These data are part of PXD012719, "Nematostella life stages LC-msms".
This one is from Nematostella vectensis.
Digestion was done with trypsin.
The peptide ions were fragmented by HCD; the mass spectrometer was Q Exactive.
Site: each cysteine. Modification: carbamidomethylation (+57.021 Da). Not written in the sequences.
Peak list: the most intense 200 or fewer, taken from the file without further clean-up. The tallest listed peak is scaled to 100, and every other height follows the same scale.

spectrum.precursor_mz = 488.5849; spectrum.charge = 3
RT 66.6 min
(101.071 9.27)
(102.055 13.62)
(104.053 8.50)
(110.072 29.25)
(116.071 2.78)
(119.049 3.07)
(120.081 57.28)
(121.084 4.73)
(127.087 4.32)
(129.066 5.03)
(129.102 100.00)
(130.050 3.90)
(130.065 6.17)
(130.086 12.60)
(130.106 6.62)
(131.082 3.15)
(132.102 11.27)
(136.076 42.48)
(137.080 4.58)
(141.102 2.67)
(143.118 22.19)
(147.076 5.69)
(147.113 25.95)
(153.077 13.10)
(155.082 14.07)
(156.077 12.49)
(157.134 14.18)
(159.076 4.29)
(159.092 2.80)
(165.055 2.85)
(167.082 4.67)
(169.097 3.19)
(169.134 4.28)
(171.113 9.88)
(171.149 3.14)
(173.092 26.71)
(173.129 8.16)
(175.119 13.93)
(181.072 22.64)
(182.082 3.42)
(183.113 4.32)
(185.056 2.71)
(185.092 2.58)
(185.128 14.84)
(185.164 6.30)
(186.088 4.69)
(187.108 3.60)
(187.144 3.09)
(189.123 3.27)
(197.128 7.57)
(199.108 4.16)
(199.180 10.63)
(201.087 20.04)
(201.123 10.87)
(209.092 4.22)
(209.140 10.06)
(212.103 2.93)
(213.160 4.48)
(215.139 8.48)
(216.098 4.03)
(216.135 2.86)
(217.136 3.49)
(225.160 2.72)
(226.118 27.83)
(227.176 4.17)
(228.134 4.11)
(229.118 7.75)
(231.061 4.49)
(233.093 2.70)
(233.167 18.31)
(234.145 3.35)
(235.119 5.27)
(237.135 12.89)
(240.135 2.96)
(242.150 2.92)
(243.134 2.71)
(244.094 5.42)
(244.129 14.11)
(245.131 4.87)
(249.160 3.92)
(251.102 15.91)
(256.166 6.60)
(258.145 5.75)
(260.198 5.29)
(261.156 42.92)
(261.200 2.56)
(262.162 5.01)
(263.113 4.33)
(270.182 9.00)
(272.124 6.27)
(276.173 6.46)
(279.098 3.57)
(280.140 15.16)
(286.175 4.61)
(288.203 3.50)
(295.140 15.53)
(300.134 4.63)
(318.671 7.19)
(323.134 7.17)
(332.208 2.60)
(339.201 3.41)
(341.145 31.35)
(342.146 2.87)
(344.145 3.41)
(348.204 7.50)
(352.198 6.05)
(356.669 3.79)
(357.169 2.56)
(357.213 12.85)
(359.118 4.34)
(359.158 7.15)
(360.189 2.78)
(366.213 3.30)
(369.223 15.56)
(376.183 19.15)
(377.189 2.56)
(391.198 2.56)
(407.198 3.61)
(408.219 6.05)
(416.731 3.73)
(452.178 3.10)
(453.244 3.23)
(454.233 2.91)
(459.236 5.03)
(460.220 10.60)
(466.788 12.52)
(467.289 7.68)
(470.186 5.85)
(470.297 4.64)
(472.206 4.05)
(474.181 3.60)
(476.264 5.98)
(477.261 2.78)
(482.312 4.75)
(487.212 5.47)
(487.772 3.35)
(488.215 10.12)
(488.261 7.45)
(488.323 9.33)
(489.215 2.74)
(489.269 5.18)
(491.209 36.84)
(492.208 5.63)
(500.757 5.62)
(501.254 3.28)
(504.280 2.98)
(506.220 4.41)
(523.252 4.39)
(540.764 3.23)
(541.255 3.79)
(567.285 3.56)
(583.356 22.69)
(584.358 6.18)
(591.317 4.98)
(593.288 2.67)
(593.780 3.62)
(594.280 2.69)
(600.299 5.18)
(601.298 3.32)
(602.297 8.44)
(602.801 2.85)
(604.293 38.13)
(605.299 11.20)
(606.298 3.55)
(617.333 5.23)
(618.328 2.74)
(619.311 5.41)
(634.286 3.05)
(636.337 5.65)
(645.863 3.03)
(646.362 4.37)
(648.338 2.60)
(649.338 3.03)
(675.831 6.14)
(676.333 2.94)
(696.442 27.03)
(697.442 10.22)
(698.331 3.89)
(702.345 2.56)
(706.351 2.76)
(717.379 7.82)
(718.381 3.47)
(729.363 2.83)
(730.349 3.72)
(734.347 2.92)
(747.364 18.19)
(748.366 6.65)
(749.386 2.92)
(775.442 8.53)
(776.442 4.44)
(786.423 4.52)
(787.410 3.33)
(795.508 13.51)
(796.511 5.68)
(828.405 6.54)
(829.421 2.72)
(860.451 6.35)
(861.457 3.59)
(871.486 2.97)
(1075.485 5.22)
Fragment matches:
y1 +K	147.11
y2²⁺ +N	131.08
y3 +D	376.18
y4 +D	491.21
y5 +L	604.29
y6 +L	717.38
y9 +DDQ	1075.49
y11²⁺ +FK	675.83
b4	504.28
b5 +D	619.31
b6 +Q	747.36
b7 +L	860.45
b10²⁺ +LDD	602.30
y1-H2O	129.10
y1-NH3	130.09
y2-NH3	244.13
y3-NH3	359.16
y4-NH3	474.18
y7-NH3	828.41
b6-H2O	729.36
b10-H2O²⁺	593.29
b10-NH3²⁺	593.78
a2	233.17
a5	591.32
internal LDD	344.15
internal DDQ	359.12
internal FKD	391.20
internal DDQL	472.21
internal KDDQ	487.21
imm Q	101.07
imm F	120.08
imm F isotope	121.08
y2-NH3 isotope	245.13
y3 isotope	377.19
y4 isotope	492.21
b10-NH3²⁺ isotope	594.28
b10²⁺ isotope	602.80
y5 isotope	605.30
y5 2nd isotope	606.30
y11²⁺ isotope	676.33
y6 isotope	718.38
b6 isotope	748.37
b7 isotope	861.46
Peptide candidates:
1) LFKDDQLLDDNK (prob. 99%)
Matched intensity: 30%
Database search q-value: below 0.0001
Protein's organism: Nematostella vectensis
Measured neutral mass: 1462.733 Da
Residues whose order the peaks leave open: F2-K3